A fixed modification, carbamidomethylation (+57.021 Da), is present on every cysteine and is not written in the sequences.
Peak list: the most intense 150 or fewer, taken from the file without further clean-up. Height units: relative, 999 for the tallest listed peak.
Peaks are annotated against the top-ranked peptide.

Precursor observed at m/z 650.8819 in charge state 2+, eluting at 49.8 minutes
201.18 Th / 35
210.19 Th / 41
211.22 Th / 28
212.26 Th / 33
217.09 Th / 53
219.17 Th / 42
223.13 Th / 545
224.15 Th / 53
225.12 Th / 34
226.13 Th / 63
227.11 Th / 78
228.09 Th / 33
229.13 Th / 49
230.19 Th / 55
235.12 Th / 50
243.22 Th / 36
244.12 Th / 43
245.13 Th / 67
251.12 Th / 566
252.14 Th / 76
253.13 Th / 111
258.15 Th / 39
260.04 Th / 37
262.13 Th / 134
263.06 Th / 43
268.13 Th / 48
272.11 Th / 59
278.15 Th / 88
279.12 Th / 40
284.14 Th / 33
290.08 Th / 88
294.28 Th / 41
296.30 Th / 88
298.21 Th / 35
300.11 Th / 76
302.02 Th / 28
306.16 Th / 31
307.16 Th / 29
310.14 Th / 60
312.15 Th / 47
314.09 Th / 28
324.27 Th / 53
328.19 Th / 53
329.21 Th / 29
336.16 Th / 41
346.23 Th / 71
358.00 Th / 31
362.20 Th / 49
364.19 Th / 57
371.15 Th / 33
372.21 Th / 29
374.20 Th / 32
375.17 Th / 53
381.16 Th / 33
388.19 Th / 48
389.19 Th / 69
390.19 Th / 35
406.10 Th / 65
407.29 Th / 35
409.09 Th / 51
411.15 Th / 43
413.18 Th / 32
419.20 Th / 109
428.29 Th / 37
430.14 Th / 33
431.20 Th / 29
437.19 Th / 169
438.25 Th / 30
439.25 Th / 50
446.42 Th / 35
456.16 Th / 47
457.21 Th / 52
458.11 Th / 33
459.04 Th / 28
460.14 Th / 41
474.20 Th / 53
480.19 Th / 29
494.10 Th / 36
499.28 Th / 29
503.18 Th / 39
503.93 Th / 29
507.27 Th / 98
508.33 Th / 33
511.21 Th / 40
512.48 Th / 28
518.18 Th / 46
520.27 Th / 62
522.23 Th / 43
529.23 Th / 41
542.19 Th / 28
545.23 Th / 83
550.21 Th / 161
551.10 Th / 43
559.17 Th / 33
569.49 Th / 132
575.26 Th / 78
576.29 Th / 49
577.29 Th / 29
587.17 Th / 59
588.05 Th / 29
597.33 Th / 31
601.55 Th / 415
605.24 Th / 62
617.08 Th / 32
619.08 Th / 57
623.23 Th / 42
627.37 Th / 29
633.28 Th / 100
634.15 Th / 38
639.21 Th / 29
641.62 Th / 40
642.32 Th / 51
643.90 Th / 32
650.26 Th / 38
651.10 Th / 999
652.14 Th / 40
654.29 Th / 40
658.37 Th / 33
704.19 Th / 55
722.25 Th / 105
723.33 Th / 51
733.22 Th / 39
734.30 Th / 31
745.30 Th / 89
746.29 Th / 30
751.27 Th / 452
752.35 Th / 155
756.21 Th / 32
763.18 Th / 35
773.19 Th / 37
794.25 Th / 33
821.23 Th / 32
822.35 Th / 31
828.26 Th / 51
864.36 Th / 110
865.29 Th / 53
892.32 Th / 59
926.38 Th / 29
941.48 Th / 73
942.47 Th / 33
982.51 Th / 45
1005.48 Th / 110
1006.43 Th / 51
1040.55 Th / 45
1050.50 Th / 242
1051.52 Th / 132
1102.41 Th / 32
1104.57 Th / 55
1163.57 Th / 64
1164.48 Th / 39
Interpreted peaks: 262.13 = y2 +DK, 375.17 = y3 +I, 545.23 = y5 +GL, 658.37 = y6 +I, 745.30 = y7 +S, 892.32 = y8 +M[+15.9949], 1005.48 = y9 +L, 1104.57 = y10 +V, 601.55 = y11^2+ +P, 296.30 = b3 +VPV, 409.09 = b4 +L, 926.38 = b9, 278.15 = b3-18, 268.13 = a3, 381.16 = a4, 746.29 = y7 M+1, 1006.43 = y9 M+1
Putative peptide: VPVLM[+15.9949]SIGLIDK [probable]
Modified residues: oxidation on M5 | Chemical formula: C59H105N13O17S | Bond coverage: 9 of 11 | Protein's organism: Bacillus subtilis | Observed mass: 1299.749 Da

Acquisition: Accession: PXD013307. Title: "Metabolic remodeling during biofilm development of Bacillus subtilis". The sample was obtained from Bacillus subtilis subsp. subtilis NCIB 3610 = ATCC 6051 = DSM 10. Experimental condition: strain: NCIB 3610; material: pellicle biofilm cells; time: 32 h. Proteolytic enzyme: trypsin. Fragmentation = HCD. Fragment m/z values are accurate only to about 0.5.